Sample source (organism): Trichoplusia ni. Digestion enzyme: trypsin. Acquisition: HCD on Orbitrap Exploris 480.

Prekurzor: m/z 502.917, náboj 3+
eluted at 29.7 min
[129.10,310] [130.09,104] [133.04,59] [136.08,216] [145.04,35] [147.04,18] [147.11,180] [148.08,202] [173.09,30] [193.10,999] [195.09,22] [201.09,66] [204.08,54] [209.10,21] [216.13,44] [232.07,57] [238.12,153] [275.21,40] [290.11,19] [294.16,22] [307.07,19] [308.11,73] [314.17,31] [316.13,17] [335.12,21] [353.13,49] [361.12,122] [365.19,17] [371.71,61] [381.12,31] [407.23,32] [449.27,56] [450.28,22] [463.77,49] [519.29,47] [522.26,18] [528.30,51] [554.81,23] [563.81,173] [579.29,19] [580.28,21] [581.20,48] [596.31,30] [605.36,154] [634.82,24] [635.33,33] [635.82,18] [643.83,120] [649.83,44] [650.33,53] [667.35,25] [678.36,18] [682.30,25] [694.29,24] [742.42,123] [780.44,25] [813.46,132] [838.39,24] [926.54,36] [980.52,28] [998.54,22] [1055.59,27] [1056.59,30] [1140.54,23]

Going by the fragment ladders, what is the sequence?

A precursor at m/z 502.917 with charge 3+ means a neutral mass of 1505.729 Da.

y series | from C-terminus | start H2O + H+ (19.018):
y1 147.11: +128.09 = K
y2 275.21: +128.10 = K
y4 449.27: +174.06 = tentatively S + S
y(n) 605.36: +156.09 = a gap that fits R, or G + V (order open)
y(n) 742.42: +137.06 = H
y(n) 813.46: +71.04 = A
y(n) 926.54: +113.08 = L/I
y(n) 1055.59: +129.05 = E
From the end of the y ladder to the whole peptide (MH+): 451.15 = an unassigned stretch

b ions in order from the N-terminus, measured from a proton (1.007):
b(n) 381.12: +380.11 = an unassigned stretch
b(n) 581.20: +200.08 = a gap that fits A + E (order open)
b(n) 694.29: +113.09 = L/I

Joining the ladders at b 381.12 and y 1055.59: 71.03 = A

The steps fix (380.11 Da)AELAH(156.09 Da)(174.06 Da)KK, where a mass stands for residues that they leave open. Each L may be isoleucine.

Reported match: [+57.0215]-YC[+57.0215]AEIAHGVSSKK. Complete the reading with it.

380.11 = [+57.0215]-YC[+57.0215] (calculated 380.115)
156.09 = GV (calculated 156.090)
174.06 = SS (calculated 174.064)
The peptide's calculated mass is 1505.730 Da.

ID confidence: highly likely
Peak labels: 193.10 (a1), 129.10 (y1-H2O), 136.08 (imm. Y), 147.11 (y1), 563.81 (y11^2+), 605.36 (y6), 813.46 (y8), 742.42 (y7), 361.12 (int C[+57.0215]AE), 643.83 (y12^2+), 130.09 (y1-NH3), 201.09 (int AE), 371.71 (y7^2+), 133.04 (imm. C(cam)), 232.07 (int C[+57.0215]A), 449.27 (y4), 204.08 (int C[+57.0215]A-CO), 528.30 (y10^2+), 353.13 (a2), 463.77 (y9^2+), 581.20 (b4), 519.29 (y10-H2O^2+), 216.13 (y4-H2O^2+), 275.21 (y2), 926.54 (y9), 635.33 (y12-H2O^2+ 13C), 407.23 (y8^2+), 381.12 (b2), 314.17 (int AEI), 1056.59 (y10 13C), 173.09 (int AE-CO), 1055.59 (y10), 694.29 (b5), 634.82 (y12-H2O^2+), 554.81 (y11-H2O^2+), 195.09 (int HG), 294.16 (int HGV), 209.10 (int AH), 365.19 (int AHGV)